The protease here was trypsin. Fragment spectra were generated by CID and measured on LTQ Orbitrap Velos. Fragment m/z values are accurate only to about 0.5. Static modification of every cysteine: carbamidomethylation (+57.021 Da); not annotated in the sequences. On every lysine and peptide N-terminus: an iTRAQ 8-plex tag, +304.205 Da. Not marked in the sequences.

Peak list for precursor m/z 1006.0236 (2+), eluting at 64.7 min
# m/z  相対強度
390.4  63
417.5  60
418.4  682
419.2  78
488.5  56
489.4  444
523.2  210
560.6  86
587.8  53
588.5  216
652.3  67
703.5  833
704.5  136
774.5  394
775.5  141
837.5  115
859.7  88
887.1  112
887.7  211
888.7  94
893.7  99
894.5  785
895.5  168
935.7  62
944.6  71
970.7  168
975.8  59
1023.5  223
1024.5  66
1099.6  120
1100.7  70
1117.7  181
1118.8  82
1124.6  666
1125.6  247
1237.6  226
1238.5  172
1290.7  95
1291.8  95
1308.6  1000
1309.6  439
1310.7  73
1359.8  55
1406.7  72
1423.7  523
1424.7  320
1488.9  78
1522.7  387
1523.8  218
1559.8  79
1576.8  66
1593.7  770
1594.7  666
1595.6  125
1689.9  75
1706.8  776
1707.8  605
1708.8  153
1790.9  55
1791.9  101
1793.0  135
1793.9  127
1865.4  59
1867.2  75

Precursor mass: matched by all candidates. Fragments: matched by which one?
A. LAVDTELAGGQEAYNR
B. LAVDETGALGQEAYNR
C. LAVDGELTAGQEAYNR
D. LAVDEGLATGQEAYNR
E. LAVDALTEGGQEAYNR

Answer: E
Matches (b and y ions) = 16 for A, 14 for B, 14 for C, 14 for D and 21 for E.

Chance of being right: 99%
What each peak is: 390.4 -> a1; 418.4 -> b1; 419.2 -> b1 M+1; 489.4 -> b2; 523.2 -> y4; 560.6 -> a3; 588.5 -> b3; 652.3 -> y5; 703.5 -> b4; 704.5 -> b4 M+1; 774.5 -> b5; 775.5 -> b5 M+1; 837.5 -> y7; 859.7 -> a6; 887.7 -> b6; 888.7 -> b6 M+1; 894.5 -> y8; 895.5 -> y8 M+1; 970.7 -> b7-18; 1023.5 -> y9; 1024.5 -> y9 M+1; 1099.6 -> b8-18; 1117.7 -> b8; 1118.8 -> b8 M+1; 1124.6 -> y10; 1125.6 -> y10 M+1; 1237.6 -> y11; 1238.5 -> y11 M+1; 1290.7 -> y12-18; 1291.8 -> y12-18 M+1; 1308.6 -> y12; 1309.6 -> y12 M+1; 1359.8 -> b11; 1406.7 -> y13-17; 1423.7 -> y13; 1424.7 -> y13 M+1; 1488.9 -> b12; 1522.7 -> y14; 1523.8 -> y14 M+1; 1559.8 -> b13; 1576.8 -> y15-17; 1593.7 -> y15; 1594.7 -> y15 M+1